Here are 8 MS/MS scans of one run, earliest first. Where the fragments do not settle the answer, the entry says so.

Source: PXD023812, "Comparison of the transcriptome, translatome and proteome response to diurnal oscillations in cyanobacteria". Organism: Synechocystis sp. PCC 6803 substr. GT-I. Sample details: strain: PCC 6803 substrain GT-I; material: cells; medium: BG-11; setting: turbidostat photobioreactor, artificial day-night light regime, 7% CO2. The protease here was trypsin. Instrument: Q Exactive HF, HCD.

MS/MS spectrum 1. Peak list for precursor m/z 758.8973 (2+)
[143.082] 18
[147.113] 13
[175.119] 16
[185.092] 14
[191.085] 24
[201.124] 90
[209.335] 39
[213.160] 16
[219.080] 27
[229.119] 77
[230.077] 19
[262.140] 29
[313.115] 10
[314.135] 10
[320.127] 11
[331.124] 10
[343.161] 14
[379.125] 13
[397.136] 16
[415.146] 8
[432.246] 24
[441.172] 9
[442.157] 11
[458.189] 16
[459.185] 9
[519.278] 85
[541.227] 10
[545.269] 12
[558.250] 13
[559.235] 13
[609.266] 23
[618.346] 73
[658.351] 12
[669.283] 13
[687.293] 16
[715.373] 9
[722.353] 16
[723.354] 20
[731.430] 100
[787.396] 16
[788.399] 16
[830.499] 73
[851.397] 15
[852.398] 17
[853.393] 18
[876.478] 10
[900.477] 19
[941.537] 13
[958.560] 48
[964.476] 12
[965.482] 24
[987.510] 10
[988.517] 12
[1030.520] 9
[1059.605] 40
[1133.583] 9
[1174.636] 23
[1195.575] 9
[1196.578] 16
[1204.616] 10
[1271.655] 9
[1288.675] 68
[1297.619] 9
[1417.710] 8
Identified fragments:
m/z 147.113: y1
m/z 262.140: y2
m/z 432.246: y4
m/z 519.278: y5
m/z 618.346: y6
m/z 731.430: y7
m/z 830.499: y8
m/z 958.560: y9
m/z 1059.605: y10
m/z 1174.636: y11
m/z 1288.675: y12
m/z 1417.710: y13
m/z 229.119: b2
m/z 343.161: b3
m/z 458.189: b4
m/z 559.235: b5
m/z 687.293: b6
m/z 941.537: y9-NH3
m/z 1271.655: y12-NH3
m/z 541.227: b5-H2O
m/z 669.283: b6-H2O
m/z 201.124: a2
m/z 213.160: VI internal
m/z 230.077: NN(+0.98) internal
m/z 313.115: NN(+0.98)T-H2O internal
m/z 331.124: NN(+0.98)T internal
m/z 459.185: NN(+0.98)TQ internal
Interpretation: VENN(+0.98)TQVIVSGIDK (0.99)

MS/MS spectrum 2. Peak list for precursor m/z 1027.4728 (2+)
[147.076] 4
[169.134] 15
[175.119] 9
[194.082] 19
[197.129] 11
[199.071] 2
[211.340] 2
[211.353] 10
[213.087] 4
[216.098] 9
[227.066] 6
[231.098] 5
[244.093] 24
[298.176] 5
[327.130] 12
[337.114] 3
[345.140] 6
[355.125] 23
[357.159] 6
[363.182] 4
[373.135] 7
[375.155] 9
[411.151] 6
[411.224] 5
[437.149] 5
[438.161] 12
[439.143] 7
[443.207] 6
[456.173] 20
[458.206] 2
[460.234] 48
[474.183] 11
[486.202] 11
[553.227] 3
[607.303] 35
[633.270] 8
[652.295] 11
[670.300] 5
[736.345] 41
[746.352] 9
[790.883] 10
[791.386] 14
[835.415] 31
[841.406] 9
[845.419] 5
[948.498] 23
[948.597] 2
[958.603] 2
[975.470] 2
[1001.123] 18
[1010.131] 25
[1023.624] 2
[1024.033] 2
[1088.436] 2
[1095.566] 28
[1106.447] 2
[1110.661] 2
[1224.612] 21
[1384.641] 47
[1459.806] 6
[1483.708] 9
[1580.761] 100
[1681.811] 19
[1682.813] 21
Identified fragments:
m/z 175.119: y1
m/z 363.182: y3
m/z 460.234: y4
m/z 607.303: y5
m/z 736.345: y6
m/z 835.415: y7
m/z 948.498: y8
m/z 1095.566: y9
m/z 1224.612: y10
m/z 1384.641: y11
m/z 1483.708: y12
m/z 1580.761: y13
m/z 790.883: y13²⁺
m/z 1681.811: y14
m/z 841.406: y14²⁺
m/z 244.093: b2
m/z 373.135: b3
m/z 474.183: b4
m/z 670.300: b6
m/z 1106.447: b9
m/z 443.207: y4-NH3
m/z 227.066: b2-NH3
m/z 355.125: b3-H2O
m/z 456.173: b4-H2O
m/z 553.227: b5-H2O
m/z 652.295: b6-H2O
m/z 1088.436: b9-H2O
m/z 216.098: a2
m/z 345.140: a3
m/z 169.134: PV-CO internal
m/z 197.129: PV internal
m/z 213.087: Q(+0.98)T-H2O internal
m/z 231.098: Q(+0.98)T internal
m/z 298.176: TPV internal
m/z 357.159: PVC(+57.02) internal
m/z 437.149: C(+57.02)EF internal
m/z 458.206: TPVC(+57.02) internal
m/z 486.202: PVC(+57.02)E internal
m/z 633.270: PVC(+57.02)EF internal
m/z 746.352: PVC(+57.02)EFL internal
m/z 791.386: y13²⁺ 13C
m/z 1682.813: y14 13C
Interpretation: ENQ(+0.98)TPVC(+57.02)EFLVEFPGMR (0.50); EN(+0.98)QTPVC(+57.02)EFLVEFPGMR (0.50)
The fragments leave the site open.

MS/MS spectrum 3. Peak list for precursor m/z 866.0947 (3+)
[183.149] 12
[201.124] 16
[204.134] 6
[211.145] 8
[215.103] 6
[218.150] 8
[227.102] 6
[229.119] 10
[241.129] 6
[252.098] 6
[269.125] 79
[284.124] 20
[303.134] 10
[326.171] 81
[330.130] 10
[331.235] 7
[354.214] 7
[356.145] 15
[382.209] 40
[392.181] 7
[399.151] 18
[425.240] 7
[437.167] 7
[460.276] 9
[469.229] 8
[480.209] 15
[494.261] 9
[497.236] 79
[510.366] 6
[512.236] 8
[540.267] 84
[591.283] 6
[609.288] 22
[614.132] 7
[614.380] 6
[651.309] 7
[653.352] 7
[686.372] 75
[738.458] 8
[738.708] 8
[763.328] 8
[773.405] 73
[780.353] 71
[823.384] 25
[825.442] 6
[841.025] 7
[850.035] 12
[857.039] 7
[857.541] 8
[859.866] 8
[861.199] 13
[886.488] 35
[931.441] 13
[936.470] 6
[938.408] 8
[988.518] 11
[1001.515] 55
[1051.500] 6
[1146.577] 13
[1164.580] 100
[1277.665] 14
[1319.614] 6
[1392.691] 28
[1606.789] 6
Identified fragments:
m/z 218.150: y2
m/z 331.235: y3
m/z 460.276: y4
m/z 686.372: y6
m/z 773.405: y7
m/z 886.488: y8
m/z 1001.515: y9
m/z 1164.580: y10
m/z 1277.665: y11
m/z 1392.691: y12
m/z 1606.789: y14
m/z 269.125: b2
m/z 382.209: b3
m/z 497.236: b4
m/z 651.309: b6
m/z 780.353: b7
m/z 1319.614: b12
m/z 201.124: y2-NH3
m/z 1146.577: y10-H2O
m/z 252.098: b2-NH3
m/z 480.209: b4-NH3
m/z 763.328: b7-NH3
m/z 241.129: a2
m/z 354.214: a3
m/z 183.149: PL-CO internal
m/z 211.145: PL internal
m/z 215.103: DV internal
m/z 227.102: EP internal
m/z 229.119: ID internal
m/z 284.124: PGE internal
m/z 326.171: IDP internal
m/z 330.130: DVD internal
m/z 356.145: PEE internal
m/z 392.181: DIY internal
m/z 399.151: DPGE internal
m/z 425.240: PLDV internal
m/z 469.229: PEEL internal
m/z 494.261: PGEPL internal
m/z 540.267: PLDVD internal
m/z 609.288: PGEPLD internal
m/z 653.352: PLDVDI internal
Interpretation: (+26.02)-NQIDPGEPLDVDIYDLSPEELAK (0.85); none of these (0.15)

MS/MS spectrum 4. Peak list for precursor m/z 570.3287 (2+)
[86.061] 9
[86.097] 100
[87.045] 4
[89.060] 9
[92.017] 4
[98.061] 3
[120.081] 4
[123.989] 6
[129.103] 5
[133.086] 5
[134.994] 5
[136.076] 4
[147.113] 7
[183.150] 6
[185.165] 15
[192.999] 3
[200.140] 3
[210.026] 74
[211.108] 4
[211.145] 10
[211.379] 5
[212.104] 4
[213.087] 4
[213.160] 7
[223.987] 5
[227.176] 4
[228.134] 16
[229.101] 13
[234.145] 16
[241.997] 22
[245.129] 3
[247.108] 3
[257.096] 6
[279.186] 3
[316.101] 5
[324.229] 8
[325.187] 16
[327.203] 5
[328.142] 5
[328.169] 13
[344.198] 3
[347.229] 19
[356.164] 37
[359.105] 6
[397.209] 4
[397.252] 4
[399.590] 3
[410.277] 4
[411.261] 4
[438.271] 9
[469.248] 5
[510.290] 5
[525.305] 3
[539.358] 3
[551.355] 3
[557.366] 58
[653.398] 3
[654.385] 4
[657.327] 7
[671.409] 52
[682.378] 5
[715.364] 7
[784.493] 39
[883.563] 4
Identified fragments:
m/z 147.113: y1
m/z 234.145: y2
m/z 347.229: y3
m/z 557.366: y5
m/z 279.186: y5²⁺
m/z 671.409: y6
m/z 784.493: y7
m/z 883.563: y8
m/z 257.096: b2
m/z 356.164: b3
m/z 469.248: b4
m/z 129.103: y1-H2O
m/z 539.358: y5-H2O
m/z 653.398: y6-H2O
m/z 654.385: y6-NH3
m/z 327.203: y6-H2O²⁺
m/z 229.101: a2
m/z 328.169: a3
m/z 183.150: PI-CO internal
m/z 185.165: LV-CO internal
m/z 200.140: IN-CO internal
m/z 211.145: PI internal
m/z 212.104: NP internal
m/z 213.160: LV internal
m/z 227.176: IL internal
m/z 228.134: IN internal
m/z 324.229: PIL internal
m/z 325.187: INP internal
m/z 411.261: PILS internal
m/z 438.271: INPI internal
m/z 86.097: immonium L/I
Interpretation: C(+39.99)LVINPILSK (0.75); none of these (0.25)

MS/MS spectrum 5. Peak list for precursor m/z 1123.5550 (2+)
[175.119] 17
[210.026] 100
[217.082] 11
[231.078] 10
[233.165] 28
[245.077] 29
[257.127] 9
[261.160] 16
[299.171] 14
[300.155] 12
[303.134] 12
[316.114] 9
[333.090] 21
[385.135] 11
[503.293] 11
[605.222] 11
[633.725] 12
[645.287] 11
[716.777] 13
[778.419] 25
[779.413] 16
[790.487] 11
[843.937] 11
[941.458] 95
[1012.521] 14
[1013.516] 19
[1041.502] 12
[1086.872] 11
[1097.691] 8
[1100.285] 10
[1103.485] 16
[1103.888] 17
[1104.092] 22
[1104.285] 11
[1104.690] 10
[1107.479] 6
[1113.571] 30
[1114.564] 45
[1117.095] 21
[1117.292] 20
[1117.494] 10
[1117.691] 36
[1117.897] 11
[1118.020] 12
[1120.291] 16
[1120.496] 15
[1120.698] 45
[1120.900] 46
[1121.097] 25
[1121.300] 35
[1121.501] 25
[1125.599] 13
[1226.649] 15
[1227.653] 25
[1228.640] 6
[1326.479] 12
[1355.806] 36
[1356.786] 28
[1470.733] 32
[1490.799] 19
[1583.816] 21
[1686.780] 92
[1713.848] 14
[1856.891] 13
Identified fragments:
m/z 175.119: y1
m/z 503.293: y5
m/z 779.413: y7
m/z 1013.516: y9
m/z 1114.564: y10
m/z 1227.653: y11
m/z 1470.733: y13
m/z 1583.816: y14
m/z 1856.891: y17
m/z 261.160: b2
m/z 1041.502: y19-NH3²⁺
m/z 645.287: b6-H2O
m/z 233.165: a2
Interpretation: FLEGSELNELTAYFQ(+0.98)SGALR (0.65); FLEGSELN(+0.98)ELTAYFQSGALR (0.30)
The fragments leave the site open.

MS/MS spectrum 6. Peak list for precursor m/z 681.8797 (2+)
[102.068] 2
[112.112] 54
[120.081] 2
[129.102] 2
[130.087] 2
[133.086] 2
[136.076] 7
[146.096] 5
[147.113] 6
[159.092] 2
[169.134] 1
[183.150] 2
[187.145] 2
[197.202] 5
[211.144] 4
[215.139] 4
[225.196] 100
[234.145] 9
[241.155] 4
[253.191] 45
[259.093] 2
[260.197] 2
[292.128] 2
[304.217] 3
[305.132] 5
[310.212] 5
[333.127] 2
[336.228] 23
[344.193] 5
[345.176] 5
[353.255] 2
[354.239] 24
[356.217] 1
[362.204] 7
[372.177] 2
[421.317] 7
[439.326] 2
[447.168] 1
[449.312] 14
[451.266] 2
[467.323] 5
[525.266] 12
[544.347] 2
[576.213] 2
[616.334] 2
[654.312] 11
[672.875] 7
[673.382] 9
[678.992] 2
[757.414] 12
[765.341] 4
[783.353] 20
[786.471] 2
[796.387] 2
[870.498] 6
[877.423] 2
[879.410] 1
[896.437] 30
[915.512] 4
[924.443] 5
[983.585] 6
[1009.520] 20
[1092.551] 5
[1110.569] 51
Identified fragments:
m/z 147.113: y1
m/z 234.145: y2
m/z 362.204: y3
m/z 525.266: y4
m/z 654.312: y5
m/z 783.353: y6
m/z 896.437: y7
m/z 1009.520: y8
m/z 1110.569: y9
m/z 253.191: b2
m/z 354.239: b3
m/z 467.323: b4
m/z 129.102: y1-H2O
m/z 130.087: y1-NH3
m/z 344.193: y3-H2O
m/z 345.176: y3-NH3
m/z 765.341: y6-H2O
m/z 879.410: y7-NH3
m/z 1092.551: y9-H2O
m/z 336.228: b3-H2O
m/z 449.312: b4-H2O
m/z 112.112: a1
m/z 225.196: a2
m/z 439.326: a4
m/z 672.875: p-H2O²⁺
m/z 187.145: LT-CO internal
m/z 215.139: LT internal
m/z 259.093: EE internal
m/z 292.128: YQ internal
m/z 356.217: LLE internal
m/z 372.177: LEE internal
m/z 136.076: immonium Y
m/z 673.382: p-H2O²⁺ 13C
Interpretation: (+26.02)-LLTLLEEYQSK (0.70); none of these (0.30)

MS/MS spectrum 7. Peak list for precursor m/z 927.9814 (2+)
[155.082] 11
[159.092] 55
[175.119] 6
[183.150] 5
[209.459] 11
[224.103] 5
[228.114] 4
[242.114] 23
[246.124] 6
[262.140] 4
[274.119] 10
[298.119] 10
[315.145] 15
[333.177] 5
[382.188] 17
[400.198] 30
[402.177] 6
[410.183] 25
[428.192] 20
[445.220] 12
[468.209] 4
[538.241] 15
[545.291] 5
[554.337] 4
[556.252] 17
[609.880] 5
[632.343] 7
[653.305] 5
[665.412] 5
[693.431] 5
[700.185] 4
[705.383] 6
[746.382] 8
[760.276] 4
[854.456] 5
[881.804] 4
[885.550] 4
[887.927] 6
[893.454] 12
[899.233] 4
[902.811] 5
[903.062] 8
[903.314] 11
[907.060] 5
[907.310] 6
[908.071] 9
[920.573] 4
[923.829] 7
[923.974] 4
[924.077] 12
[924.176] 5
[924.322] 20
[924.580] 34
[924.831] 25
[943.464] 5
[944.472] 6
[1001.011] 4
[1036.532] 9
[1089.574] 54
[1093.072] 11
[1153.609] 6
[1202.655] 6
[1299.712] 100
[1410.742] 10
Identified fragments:
m/z 262.140: y2
m/z 333.177: y3
m/z 632.343: y5
m/z 746.382: y6
m/z 893.454: y7
m/z 1089.574: y9
m/z 545.291: y9²⁺
m/z 1202.655: y10
m/z 1299.712: y11
m/z 155.082: b2
m/z 242.114: b3
m/z 428.192: b4
m/z 556.252: b5
m/z 653.305: b6
m/z 1410.742: y12-NH3
m/z 705.383: y12-H2O²⁺
m/z 224.103: b3-H2O
m/z 410.183: b4-H2O
m/z 538.241: b5-H2O
m/z 400.198: a4
m/z 246.124: SW-CO internal
m/z 274.119: SW internal
m/z 315.145: WQ internal
m/z 402.177: SWQ internal
m/z 554.337: PLPVF internal
m/z 159.092: immonium W
Interpretation: (+26.02)-AGSWQPLPVFNWLADK (0.85); none of these (0.15)

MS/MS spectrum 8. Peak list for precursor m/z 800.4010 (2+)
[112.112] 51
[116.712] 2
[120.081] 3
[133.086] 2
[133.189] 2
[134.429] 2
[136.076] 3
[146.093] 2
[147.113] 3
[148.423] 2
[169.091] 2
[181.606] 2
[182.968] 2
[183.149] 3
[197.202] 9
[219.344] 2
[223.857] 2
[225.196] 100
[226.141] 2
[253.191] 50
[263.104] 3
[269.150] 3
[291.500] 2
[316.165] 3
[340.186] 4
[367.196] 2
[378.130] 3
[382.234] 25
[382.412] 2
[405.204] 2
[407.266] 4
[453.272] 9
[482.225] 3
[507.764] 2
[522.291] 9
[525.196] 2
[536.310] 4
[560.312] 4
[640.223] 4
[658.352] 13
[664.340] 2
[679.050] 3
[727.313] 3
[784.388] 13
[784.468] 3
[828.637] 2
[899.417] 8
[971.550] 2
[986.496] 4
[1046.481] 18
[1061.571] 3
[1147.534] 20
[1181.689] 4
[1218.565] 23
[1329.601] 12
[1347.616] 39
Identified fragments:
m/z 147.113: y1
m/z 407.266: y3
m/z 522.291: y4
m/z 784.388: y6
m/z 899.417: y7
m/z 1046.481: y8
m/z 1147.534: y9
m/z 1218.565: y10
m/z 1347.616: y11
m/z 253.191: b2
m/z 382.234: b3
m/z 453.272: b4
m/z 1329.601: y11-H2O
m/z 536.310: b5-H2O
m/z 112.112: a1
m/z 225.196: a2
m/z 263.104: FD internal
m/z 378.130: DFD internal
m/z 525.196: FDFD internal
m/z 120.081: immonium F
Interpretation: (+26.02)-ILEATFDFDDFIK (0.70); none of these (0.30)